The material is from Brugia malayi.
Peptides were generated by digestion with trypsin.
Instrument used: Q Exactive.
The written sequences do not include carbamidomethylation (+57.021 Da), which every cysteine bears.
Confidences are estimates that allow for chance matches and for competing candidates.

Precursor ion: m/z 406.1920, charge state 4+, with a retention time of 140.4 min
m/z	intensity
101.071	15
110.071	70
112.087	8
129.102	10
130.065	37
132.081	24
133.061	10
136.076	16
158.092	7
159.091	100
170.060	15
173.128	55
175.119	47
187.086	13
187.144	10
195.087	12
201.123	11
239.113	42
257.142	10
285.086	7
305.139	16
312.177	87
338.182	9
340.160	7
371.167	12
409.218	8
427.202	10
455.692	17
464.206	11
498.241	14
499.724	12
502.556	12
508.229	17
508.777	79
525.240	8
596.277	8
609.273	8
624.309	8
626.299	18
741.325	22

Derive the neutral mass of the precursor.
1620.739 Da, i.e. (m/z − 1.00728) × 4.

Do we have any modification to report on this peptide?
No.

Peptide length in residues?
A total of 14 residues.

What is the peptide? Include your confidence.
VTHTGQAWDQADHR
Match probability: 99%

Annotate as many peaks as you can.
- y1, 175.119
- y2, 312.177
- y3, 427.202
- y4, 498.241
- y5, 626.299
- y6, 741.325
- y6++, 371.167
- y7++, 464.206
- y8++, 499.724
- y13+++, 508.229
- b2, 201.123
- b3, 338.182
- b6, 624.309
- y1-NH3, 158.092
- y5-NH3, 609.273
- y5-NH3++, 305.139
- y7-NH3++, 455.692
- a2, 173.128
- int TH, 239.113
- int THT, 340.160
- Q immonium, 101.071
- H immonium, 110.071
- R-NH3 immonium, 112.087
- W immonium, 159.091

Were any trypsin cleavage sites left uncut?
No, none.